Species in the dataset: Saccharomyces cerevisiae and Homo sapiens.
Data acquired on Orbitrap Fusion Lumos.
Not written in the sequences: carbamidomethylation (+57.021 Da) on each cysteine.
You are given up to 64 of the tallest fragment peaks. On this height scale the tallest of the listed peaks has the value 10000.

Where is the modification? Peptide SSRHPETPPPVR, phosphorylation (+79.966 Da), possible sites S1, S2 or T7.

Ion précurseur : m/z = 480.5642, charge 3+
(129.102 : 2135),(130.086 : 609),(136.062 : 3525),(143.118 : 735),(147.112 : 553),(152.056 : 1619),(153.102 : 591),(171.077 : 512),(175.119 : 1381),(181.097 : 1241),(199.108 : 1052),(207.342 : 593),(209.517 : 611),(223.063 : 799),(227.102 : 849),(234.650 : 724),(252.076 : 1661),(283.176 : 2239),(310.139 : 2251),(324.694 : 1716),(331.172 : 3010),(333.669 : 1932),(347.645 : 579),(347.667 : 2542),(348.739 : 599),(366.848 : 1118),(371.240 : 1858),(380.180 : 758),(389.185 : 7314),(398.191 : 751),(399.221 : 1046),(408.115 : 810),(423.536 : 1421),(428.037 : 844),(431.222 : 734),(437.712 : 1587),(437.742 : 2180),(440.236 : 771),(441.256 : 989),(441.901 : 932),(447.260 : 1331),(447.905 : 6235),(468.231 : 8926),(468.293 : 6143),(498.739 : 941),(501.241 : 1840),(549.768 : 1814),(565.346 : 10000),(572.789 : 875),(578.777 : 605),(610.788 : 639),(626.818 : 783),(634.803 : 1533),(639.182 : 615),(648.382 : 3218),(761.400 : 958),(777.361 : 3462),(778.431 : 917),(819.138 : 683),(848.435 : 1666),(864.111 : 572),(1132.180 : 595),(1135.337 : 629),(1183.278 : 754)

Modification at T7 explains b(3) at 331.172, b(6)++ at 347.667 and b(4) at 468.231; modification at S2 does not. Putting the modification on T7 matches b(3) at 331.172, b(6)++ at 347.667 and b(4) at 468.231; putting it on S1 does not. The answer is T7, corresponding to SSRHPET[+79.9663]PPPVR.

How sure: 99%
Interpreted peaks:
mz,ion
175.119,y(1)
371.240,y(3)
468.293,y(4)
234.650,y(4)++
565.346,y(5)
283.176,y(5)++
331.172,b(3)
468.231,b(4)
347.667,b(6)++
648.382,y(6)-H3PO4
324.694,y(6)-H3PO4++
437.742,y(8)-H3PO4++
777.361,b(7)-H3PO4
389.185,b(7)-H3PO4++
437.712,b(8)-H3PO4++
440.236,a(4)
447.905,precursor-H3PO4+++
199.108,internal PE-CO
227.102,internal PE
408.115,internal PET[+79.9663]